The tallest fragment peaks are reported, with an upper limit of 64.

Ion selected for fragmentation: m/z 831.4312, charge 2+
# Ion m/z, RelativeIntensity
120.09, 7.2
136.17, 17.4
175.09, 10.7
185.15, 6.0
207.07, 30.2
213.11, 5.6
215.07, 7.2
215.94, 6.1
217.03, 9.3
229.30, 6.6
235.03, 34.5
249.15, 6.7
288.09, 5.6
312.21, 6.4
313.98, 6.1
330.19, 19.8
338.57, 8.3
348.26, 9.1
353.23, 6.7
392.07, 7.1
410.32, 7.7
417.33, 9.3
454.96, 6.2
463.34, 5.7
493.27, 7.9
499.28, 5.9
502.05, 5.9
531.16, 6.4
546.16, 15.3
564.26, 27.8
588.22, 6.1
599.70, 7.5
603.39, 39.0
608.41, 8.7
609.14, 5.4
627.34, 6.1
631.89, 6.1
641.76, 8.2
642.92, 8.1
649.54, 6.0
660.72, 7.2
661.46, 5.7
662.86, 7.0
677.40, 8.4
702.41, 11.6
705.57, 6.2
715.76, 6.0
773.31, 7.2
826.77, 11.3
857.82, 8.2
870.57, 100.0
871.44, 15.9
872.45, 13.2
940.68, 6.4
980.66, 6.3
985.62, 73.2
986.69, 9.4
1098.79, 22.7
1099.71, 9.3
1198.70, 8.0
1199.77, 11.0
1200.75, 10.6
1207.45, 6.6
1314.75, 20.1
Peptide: AYIDTLDPAVWLER
Chance of being right: 99%
Share of listed intensity explained: 60%
Order not fixed by the main ion series: A1-Y2, P8-A9, L12-E13
Explained peaks: Imm-Y (136.17), y1+ (175.09), a2+ (207.07), b2-H2O+ (217.03), b2+ (235.03), b3-H2O+ (330.19), b3+ (348.26), y3+ (417.33), b4+ (463.34), y8++ (493.27), b5+ (564.26), y4+ (603.39), b6+ (677.40), y5+ (702.41), y7+ (870.57), y8+ (985.62), y8+ M+1 (986.69), y9+ (1098.79), y9+ M+1 (1099.71), y10+ (1199.77), y11+ (1314.75)

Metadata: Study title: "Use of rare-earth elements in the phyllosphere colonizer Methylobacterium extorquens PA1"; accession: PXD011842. The sample originates from Methylorubrum extorquens PA1. Recorded for this sample: strain: PA1; material: bacterial cells. The protease used was trypsin. Acquired on Orbitrap Fusion with HCD. The fragment scans are low resolution (about ±0.5 m/z).